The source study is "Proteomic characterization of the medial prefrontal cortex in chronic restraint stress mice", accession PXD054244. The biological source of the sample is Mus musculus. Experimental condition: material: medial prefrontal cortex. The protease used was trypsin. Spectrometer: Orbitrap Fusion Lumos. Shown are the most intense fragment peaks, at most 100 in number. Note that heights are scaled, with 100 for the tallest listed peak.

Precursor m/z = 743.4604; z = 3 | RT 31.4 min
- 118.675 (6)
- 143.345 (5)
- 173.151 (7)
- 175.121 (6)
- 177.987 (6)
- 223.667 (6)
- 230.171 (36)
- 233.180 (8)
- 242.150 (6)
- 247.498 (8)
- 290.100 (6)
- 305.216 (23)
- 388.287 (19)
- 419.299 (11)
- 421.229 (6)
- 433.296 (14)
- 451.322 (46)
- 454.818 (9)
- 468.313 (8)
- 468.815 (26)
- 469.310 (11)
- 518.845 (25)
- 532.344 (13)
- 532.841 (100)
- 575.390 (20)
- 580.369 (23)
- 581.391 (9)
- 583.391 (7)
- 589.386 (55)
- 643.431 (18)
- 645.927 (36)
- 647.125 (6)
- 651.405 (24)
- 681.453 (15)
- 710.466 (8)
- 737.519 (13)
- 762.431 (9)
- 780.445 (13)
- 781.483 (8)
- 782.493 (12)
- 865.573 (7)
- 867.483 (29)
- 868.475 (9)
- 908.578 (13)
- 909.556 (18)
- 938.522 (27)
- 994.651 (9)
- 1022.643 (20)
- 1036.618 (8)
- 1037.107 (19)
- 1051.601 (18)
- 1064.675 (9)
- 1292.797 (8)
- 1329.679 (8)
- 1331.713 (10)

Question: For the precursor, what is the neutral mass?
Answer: Neutral mass: 2227.359 Da; formula: (m/z − 1.00728) × 3.

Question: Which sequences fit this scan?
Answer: {"(+304.21)-K(+304.21)QAQILASEAEK(+304.21)": "90%"}

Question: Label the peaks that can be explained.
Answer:
y1 451.322
y2 580.369
y3 651.405
y4 780.445
y5 867.483
y6 938.522
y7 1051.601
b1 737.519
b2 865.573
b2^2+ 433.296
b3^2+ 468.815
b4 1064.675
b4^2+ 532.841
b5^2+ 589.386
b6^2+ 645.927
b7^2+ 681.453
y4-H2O 762.431
int. QI 242.150
intact tag 305.216

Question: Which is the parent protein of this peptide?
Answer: Stomatin-like protein 2, mitochondrial (Stoml2, Q99JB2), residues 222 to 233.